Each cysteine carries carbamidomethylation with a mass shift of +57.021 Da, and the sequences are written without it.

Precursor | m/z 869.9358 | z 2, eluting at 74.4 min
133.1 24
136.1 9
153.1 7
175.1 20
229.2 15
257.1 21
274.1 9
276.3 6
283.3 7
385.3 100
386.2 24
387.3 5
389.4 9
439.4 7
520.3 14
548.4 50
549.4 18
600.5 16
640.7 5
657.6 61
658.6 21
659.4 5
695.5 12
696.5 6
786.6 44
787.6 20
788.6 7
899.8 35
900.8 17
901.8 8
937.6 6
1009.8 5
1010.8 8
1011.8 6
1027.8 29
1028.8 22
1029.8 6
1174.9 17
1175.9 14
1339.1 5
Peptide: CLQYFQLEGPNTIR 0.99
Modified residues: only the fixed ones | Chemical formula: C77H119N21O23S | Precursor mass error: +3.6 ppm | Explained intensity: 83% | Backbone bonds with an ion: 9 of 13 | Precursor neutral mass: 1737.857 Da | Stretches of unproven order: C1-L2, Q3-Y4, P10-N11, T12-I13
Matched peaks:
175.1: y1
389.4: y3
600.5: y5
657.6: y6
786.6: y7
899.8: y8
1027.8: y9
1174.9: y10
274.1: b2
640.7: y6-NH3
1009.8: y9-H2O
1010.8: y9-NH3
385.3: b3-NH3
548.4: b4-NH3
695.5: b5-NH3
133.1: a1
136.1: Imm-Y
386.2: b3-NH3 isotope
549.4: b4-NH3 isotope
658.6: y6 isotope
696.5: b5-NH3 isotope
787.6: y7 isotope
900.8: y8 isotope
1011.8: y9-NH3 isotope
1028.8: y9 isotope
1175.9: y10 isotope

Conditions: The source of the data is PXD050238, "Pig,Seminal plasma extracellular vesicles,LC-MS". organism=Sus scrofa domesticus. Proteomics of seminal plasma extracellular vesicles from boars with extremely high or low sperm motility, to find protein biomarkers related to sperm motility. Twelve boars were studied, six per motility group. Sample details: strain: Yorkshire; material: seminal plasma extracellular vesicles; extract: ultracentrifugation-isolated vesicles, urea lysis, FASP trypsin digest. Digestion was done with trypsin. Setup: Orbitrap Fusion, HCD. Fragment m/z values are accurate only to about 0.5.